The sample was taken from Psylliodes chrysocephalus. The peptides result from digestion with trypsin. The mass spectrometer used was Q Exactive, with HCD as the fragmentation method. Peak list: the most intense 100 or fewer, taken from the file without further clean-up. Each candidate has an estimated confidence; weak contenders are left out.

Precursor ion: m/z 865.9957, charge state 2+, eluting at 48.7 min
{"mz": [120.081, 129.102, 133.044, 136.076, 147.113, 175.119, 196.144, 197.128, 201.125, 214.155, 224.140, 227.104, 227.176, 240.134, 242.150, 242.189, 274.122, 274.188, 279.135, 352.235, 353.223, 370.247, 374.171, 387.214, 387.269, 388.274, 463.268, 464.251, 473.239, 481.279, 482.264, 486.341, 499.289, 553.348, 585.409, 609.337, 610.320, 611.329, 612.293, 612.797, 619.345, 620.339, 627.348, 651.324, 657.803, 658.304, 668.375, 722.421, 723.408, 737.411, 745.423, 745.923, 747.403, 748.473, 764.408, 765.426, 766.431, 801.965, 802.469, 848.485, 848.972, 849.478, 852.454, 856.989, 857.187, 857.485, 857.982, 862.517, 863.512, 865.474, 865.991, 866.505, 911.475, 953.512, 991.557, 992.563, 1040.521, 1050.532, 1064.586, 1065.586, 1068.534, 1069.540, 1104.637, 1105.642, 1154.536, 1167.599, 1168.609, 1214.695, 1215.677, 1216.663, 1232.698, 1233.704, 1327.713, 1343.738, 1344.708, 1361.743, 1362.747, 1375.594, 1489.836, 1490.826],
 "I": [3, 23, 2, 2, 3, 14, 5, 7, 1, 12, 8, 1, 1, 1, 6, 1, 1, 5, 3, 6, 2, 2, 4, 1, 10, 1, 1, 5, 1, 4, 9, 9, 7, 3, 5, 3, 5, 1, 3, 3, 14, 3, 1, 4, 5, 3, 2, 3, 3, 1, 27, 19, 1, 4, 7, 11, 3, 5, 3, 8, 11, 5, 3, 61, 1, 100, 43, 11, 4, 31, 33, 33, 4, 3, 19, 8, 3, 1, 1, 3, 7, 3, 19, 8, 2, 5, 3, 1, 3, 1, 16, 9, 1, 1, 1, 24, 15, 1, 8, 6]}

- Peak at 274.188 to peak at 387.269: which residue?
  Delta = 113.081; match: leucine or isoleucine (L/I) (residue mass 113.084).

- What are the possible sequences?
  1. QLKEQLENYVVLVR | 99%

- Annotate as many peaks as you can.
  175.119 [y1], 274.188 [y2], 387.269 [y3], 486.341 [y4], 585.409 [y5], 748.473 [y6], 862.517 [y7], 991.557 [y8], 1104.637 [y9], 1232.698 [y10], 1361.743 [y11], 1489.836 [y12], 745.423 [y12 2+], 801.965 [y13 2+], 242.150 [b2], 370.247 [b3], 499.289 [b4], 627.348 [b5], 1344.708 [b11], 1214.695 [y10-H2O], 1215.677 [y10-NH3], 1343.738 [y11-H2O], 224.140 [b2-H2O], 352.235 [b3-H2O], 353.223 [b3-NH3], 481.279 [b4-H2O], 482.264 [b4-NH3], 609.337 [b5-H2O], 610.320 [b5-NH3], 722.421 [b6-H2O], 723.408 [b6-NH3], 852.454 [b7-NH3], 214.155 [a2], 856.989 [precursor-H2O 2+], 857.485 [precursor-NH3 2+], 865.991 [precursor 2+], 242.189 [internal LK], 136.076 [immonium Y], 388.274 [y3 13C], 611.329 [b5-NH3 13C], 745.923 [y12 2+ 13C], 802.469 [y13 2+ 13C], 857.982 [precursor-NH3 2+ 13C], 863.512 [y7 13C], 992.563 [y8 13C], 1105.642 [y9 13C], 1233.704 [y10 13C], 1362.747 [y11 13C]

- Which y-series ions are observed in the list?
  y1, y2, y3, y4, y5, y6, y7, y8, y9, y10, y11, y12 and y13.

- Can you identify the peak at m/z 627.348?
  The ion at m/z 627.348 is b5, corresponding to the first 5 residues (QLKEQ), charge 1+.